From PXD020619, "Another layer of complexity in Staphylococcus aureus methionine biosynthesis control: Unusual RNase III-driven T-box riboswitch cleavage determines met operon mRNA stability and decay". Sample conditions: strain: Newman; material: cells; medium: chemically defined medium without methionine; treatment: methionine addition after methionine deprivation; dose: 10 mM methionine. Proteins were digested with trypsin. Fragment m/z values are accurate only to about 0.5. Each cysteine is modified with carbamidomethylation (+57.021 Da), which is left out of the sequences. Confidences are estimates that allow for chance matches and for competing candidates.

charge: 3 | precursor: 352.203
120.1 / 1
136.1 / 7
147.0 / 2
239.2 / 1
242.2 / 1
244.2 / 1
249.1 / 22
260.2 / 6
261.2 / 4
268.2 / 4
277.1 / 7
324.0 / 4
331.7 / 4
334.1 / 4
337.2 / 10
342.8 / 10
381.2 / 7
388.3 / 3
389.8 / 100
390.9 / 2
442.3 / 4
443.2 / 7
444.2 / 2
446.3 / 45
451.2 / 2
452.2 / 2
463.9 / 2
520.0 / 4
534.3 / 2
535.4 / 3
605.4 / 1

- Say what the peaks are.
  a_2+ 249.1
y_4++ 268.2
b_2+ 277.1
b_5++ 334.1
y_3+ 388.3
y_6++ 389.8
y_7++ 446.3
y_4+ 535.4

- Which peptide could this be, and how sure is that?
  YINEFLKK [high, 99%]

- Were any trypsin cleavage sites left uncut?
  The missed-cleavage count is 1, with no cut after K7.

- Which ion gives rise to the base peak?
  The annotation at m/z 389.8 is y_6++, which stands for the last 6 residues (NEFLKK), charge 2+.